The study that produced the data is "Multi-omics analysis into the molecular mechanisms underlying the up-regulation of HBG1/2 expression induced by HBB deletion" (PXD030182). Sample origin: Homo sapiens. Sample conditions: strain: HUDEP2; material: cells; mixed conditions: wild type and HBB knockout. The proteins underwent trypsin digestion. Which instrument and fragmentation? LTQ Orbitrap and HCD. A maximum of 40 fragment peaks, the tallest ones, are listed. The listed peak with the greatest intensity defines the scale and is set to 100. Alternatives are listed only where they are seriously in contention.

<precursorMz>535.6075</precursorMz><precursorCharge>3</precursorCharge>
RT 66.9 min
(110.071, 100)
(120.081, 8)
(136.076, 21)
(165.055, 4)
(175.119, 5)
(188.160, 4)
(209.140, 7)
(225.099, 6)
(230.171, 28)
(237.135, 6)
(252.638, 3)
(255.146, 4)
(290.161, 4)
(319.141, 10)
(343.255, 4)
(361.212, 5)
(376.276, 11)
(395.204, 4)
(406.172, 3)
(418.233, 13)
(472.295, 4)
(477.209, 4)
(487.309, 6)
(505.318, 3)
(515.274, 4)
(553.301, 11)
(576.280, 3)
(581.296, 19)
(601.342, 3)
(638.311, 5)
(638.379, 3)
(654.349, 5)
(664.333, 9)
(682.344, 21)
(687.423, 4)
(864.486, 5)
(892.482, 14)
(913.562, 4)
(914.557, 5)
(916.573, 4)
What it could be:
#1 (tmt)-MGYTPLHVASHY 99%
Modifications: a TMT 6/10/11-plex tag on the N-terminus
Chemical formula: C71[13C]4H110N17[15N]O19S
Explained intensity: 77%
Protein: Ankyrin-1 (ANK1, P16157)
Location: 700-711
Measured neutral mass: 1603.801 Da
Specificity: one end was not made by the enzyme
Fragment assignments:
(110.071, 100) = H immonium
(120.081, 8) = unknown
(136.076, 21) = Y immonium
(165.055, 4) = unknown
(175.119, 5) = unknown
(188.160, 4) = unknown
(209.140, 7) = internal HV-CO
(225.099, 6) = internal SH
(230.171, 28) = cleaved tag
(237.135, 6) = internal HV
(252.638, 3) = unknown
(255.146, 4) = unknown
(290.161, 4) = unknown
(319.141, 10) = y2
(343.255, 4) = unknown
(361.212, 5) = b1
(376.276, 11) = unknown
(395.204, 4) = internal HVAS
(406.172, 3) = y3
(418.233, 13) = b2
(472.295, 4) = unknown
(477.209, 4) = y4
(487.309, 6) = unknown
(505.318, 3) = unknown
(515.274, 4) = b7^2+
(553.301, 11) = a3
(576.280, 3) = y5
(581.296, 19) = b3
(601.342, 3) = unknown
(638.311, 5) = unknown
(638.379, 3) = unknown
(654.349, 5) = a4
(664.333, 9) = b4-H2O
(682.344, 21) = b4
(687.423, 4) = unknown
(864.486, 5) = a6
(892.482, 14) = b6
(913.562, 4) = unknown
(914.557, 5) = unknown
(916.573, 4) = unknown